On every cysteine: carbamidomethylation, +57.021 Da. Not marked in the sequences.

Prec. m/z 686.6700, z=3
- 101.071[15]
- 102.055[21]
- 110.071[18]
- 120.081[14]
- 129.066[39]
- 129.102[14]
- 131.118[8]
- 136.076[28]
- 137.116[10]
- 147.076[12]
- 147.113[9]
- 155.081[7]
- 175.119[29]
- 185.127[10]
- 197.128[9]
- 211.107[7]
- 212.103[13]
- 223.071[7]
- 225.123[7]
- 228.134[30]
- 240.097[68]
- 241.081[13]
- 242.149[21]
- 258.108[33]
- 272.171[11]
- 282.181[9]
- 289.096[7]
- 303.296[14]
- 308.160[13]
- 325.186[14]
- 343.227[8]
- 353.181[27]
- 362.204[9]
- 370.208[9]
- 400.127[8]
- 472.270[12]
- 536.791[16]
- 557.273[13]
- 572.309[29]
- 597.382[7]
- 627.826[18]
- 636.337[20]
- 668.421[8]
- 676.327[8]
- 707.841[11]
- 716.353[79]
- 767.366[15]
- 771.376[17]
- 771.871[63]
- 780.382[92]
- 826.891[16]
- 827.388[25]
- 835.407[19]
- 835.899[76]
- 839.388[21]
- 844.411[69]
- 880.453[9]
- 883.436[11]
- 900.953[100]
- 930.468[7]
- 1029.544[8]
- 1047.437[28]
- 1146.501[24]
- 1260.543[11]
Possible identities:
#1 EQLQQCQAEEEAGLLRR, very strong
Formula: C83H140N28O31S
Precursor mass error: -3.8 ppm
Protein's organism: Homo sapiens
Precursor neutral mass: 2056.988 Da
Peak labels: 900.953 -> y15++, 780.382 -> y13++, 716.353 -> y12++, 835.899 -> y14-NH3++, 844.411 -> y14++, 240.097 -> b2-H2O, 771.871 -> y13-NH3++, 129.066 -> internal AG, 258.108 -> b2, 572.309 -> y10++, 175.119 -> y1, 353.181 -> b3-H2O, 242.149 -> internal QL, 102.055 -> a1, 636.337 -> y11++, 835.407 -> y14-H2O++, 627.826 -> y11-NH3++, 771.376 -> y13-H2O++, 536.791 -> y9++, 101.071 -> immonium Q, 241.081 -> b2-NH3, 472.270 -> y8++, 707.841 -> y12-NH3++, 370.208 -> internal QLQ, 668.421 -> y6-NH3, 343.227 -> y6++, 597.382 -> y5-NH3, 289.096 -> internal QC

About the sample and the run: The sample derives from Homo sapiens. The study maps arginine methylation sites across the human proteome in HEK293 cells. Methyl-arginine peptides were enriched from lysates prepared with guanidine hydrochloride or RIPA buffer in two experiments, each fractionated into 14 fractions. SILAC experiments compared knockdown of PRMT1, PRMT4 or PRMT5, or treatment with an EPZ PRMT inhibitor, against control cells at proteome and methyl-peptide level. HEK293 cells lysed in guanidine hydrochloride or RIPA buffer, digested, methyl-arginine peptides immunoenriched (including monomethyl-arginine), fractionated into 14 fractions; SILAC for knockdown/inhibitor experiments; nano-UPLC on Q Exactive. Sample conditions: strain: HEK293; material: cells; extract: total proteome; method: SILAC labelling; fraction: 09. Digested with trypsin. The peptide ions were fragmented by HCD.